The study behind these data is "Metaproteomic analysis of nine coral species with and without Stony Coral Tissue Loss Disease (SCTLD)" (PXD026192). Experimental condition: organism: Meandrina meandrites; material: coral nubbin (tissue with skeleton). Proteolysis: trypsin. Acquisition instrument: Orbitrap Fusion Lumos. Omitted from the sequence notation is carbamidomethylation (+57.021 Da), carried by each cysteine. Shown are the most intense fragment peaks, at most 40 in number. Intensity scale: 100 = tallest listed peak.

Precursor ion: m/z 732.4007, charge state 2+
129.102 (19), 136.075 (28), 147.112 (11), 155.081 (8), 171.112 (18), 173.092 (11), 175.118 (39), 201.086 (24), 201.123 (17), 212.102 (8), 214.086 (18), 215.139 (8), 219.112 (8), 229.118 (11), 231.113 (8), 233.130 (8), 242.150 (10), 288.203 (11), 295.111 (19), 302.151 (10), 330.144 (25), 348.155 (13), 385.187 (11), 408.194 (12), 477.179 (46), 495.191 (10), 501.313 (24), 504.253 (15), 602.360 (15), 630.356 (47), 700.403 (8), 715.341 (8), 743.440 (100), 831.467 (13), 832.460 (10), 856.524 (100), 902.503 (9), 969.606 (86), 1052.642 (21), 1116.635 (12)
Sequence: EAFM[+15.9949]ILLENVLR
Confidence: confident, 99%
Modifications: oxidation on M4; Formula: C66H110N16O19S; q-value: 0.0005
Assigned peaks:
129.102 19 none
136.075 28 none
147.112 11 none
155.081 8 none
171.112 18 none
173.092 11 a2
175.118 39 y1
201.086 24 b2
201.123 17 none
212.102 8 none
214.086 18 none
215.139 8 none
219.112 8 int AF
229.118 11 none
231.113 8 none
233.130 8 none
242.150 10 none
288.203 11 y2
295.111 19 int FM[+15.9949]
302.151 10 none
330.144 25 b3-H2O
348.155 13 b3
385.187 11 none
408.194 12 int FM[+15.9949]I
477.179 46 b4-H2O
495.191 10 b4
501.313 24 y4
504.253 15 none
602.360 15 none
630.356 47 y5
700.403 8 p-CH4SO 2+
715.341 8 none
743.440 100 y6
831.467 13 none
832.460 10 none
856.524 100 y7
902.503 9 none
969.606 86 y8
1052.642 21 y9-CH4SO
1116.635 12 y9